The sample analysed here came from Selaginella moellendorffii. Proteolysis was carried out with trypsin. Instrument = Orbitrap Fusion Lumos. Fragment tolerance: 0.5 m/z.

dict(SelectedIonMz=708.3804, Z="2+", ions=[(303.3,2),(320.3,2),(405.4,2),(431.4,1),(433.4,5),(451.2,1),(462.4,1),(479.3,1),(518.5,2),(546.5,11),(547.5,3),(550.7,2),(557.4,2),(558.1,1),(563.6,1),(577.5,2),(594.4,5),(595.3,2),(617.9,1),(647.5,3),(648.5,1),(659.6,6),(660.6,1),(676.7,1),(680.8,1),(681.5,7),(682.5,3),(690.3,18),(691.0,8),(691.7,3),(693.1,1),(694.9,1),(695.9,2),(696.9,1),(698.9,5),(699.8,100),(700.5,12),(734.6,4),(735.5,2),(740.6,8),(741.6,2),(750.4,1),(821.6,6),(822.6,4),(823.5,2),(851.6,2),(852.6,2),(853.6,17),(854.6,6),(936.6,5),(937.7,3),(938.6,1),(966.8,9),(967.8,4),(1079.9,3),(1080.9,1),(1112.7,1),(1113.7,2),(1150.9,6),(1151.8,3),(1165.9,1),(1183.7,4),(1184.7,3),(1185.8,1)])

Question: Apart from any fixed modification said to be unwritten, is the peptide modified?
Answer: The answer is no.

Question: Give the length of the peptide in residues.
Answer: The peptide is 12 residues long.

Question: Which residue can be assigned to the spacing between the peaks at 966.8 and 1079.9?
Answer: The separation is 113.1, consistent with leucine or isoleucine (L/I) at residue mass 113.1.

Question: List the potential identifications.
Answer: QHALIIYDDLSK
ID confidence: 99%
Also possible: none found

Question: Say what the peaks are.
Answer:
y(6) 740.6
y(7) 853.6
y(8) 966.8
y(9) 1079.9
y(10) 1150.9
b(4)-NH3 433.4
b(5)-NH3 546.5
b(6)-NH3 659.6
b(7)-H2O 821.6
b(8)-H2O 936.6
precursor-H2O++ 699.8
b(5)-NH3 13C 547.5
b(6)-NH3 13C 660.6
y(6) 13C 741.6
y(7) 13C 854.6
y(8) 13C 967.8
y(9) 13C 1080.9
y(10) 13C 1151.8

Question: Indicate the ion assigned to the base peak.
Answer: Peak m/z 699.8 -> precursor-H2O++: the whole peptide after loss of water.